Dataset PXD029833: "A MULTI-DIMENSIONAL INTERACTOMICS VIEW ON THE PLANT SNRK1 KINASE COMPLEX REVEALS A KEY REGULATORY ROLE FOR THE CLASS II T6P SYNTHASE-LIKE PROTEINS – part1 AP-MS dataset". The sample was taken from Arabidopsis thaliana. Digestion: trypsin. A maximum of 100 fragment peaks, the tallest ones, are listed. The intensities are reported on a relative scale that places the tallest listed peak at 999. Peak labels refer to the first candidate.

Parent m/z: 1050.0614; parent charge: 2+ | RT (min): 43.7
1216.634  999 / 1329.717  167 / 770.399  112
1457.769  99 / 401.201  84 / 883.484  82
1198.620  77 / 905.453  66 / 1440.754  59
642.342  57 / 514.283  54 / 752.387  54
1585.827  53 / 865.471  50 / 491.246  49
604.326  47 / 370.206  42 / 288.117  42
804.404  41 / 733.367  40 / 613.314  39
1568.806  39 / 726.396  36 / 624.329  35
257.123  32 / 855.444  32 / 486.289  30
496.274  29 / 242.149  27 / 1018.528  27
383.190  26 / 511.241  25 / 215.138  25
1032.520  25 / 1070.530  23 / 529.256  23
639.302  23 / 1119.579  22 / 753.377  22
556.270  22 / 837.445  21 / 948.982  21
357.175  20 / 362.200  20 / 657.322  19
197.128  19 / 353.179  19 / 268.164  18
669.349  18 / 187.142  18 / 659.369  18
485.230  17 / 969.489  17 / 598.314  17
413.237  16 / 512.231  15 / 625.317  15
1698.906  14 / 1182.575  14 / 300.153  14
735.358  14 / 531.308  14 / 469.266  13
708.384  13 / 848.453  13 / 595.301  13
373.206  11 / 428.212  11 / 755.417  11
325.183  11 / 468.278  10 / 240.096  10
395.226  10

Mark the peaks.
- 1216.634: y11
- 1329.717: y12
- 770.399: b7
- 1457.769: y13
- 401.201: b4
- 883.484: b8
- 1198.620: y11-H2O
- 905.453: y8
- 1440.754: y13-NH3
- 642.342: b6
- 514.283: b5
- 752.387: b7-H2O
- 1585.827: y14
- 865.471: b8-H2O
- 491.246: y4
- 604.326: y5
- 370.206: internal LQQ
- 288.117: internal TAD
- 804.404: y7
- 733.367: y6
- 613.314: internal PTLTAE
- 1568.806: y14-NH3
- 624.329: b6-H2O
- 257.123: internal QQ
- 486.289: a5
- 496.274: b5-H2O
- 242.149: internal LQ
- 1018.528: y9
- 383.190: b4-H2O
- 215.138: b2
- 1119.579: y10
- 753.377: b7-NH3
- 357.175: internal DLQ
- 362.200: y3
- 197.128: b2-H2O
- 268.164: b3-H2O
- 187.142: a2
- 485.230: internal DLQQ
- 413.237: internal PTLT
- 625.317: b6-NH3
- 1698.906: y15
- 300.153: internal ADL
- 373.206: a4
- 428.212: internal ADLQ

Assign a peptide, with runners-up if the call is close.
  LTADLQQIPTLTAEIENTK - 99%

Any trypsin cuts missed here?
None present.

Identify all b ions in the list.
b2, b4, b5, b6, b7 and b8.